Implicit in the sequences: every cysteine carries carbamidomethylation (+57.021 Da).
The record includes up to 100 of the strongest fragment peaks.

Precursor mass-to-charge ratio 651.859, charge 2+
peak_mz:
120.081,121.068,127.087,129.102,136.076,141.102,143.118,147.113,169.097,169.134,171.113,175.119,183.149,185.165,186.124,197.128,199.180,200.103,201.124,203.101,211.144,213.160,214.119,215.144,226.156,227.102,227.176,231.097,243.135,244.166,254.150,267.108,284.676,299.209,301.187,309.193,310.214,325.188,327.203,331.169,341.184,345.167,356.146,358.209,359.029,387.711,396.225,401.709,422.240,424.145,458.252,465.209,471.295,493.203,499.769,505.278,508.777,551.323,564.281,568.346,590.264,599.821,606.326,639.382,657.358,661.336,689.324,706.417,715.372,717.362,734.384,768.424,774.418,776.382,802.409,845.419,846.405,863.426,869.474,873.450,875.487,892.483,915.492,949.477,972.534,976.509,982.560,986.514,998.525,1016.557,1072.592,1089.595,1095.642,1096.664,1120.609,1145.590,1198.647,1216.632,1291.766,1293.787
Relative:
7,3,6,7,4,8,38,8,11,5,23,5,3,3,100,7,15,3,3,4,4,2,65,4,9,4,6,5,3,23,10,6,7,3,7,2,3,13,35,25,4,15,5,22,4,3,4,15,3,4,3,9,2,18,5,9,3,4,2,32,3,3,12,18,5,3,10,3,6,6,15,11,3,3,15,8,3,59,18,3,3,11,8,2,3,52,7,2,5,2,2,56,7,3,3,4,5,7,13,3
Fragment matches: no ion series assigned
Assignment: no reliable match

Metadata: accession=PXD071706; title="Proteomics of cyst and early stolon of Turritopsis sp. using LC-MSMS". Experimental condition: organism: Turritopsis sp; material: cyst; treatment: mechanical injury. Digested with trypsin. Fragmentation was carried out by HCD, with LTQ Orbitrap as the instrument.